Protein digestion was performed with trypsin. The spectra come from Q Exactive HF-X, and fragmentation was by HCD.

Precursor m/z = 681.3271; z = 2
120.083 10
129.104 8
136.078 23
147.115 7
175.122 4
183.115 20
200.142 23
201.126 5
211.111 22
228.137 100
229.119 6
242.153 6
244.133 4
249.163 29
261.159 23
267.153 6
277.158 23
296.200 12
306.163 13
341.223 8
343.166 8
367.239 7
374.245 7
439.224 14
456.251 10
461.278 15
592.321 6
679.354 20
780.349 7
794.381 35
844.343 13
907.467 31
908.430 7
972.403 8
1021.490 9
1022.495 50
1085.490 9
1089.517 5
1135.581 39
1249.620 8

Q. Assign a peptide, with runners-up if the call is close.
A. YLLQFM(+15.99)EDMR
Confidence in the match: near certain

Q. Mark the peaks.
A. Imm-F at 120.083; Imm-Y at 136.078; y1 at 175.122; a2 at 249.163; b2 at 277.158; y2 at 306.163; y6-CH4SO at 780.349; y6 at 844.343; y7 at 972.403; y8-CH4SO at 1021.490; y8 at 1085.490
Apparently also in the isolation window: LNLDLDSMSINK [z=2] - y1 at 147.115; b2 at 228.137; y2 at 261.159; b3 at 341.223; y3 at 374.245; b4 at 456.251; y4 at 461.278; y5 at 592.321; y6 at 679.354; y7 at 794.381; y8 at 907.467; y9 at 1022.495; y10 at 1135.581; y11 at 1249.620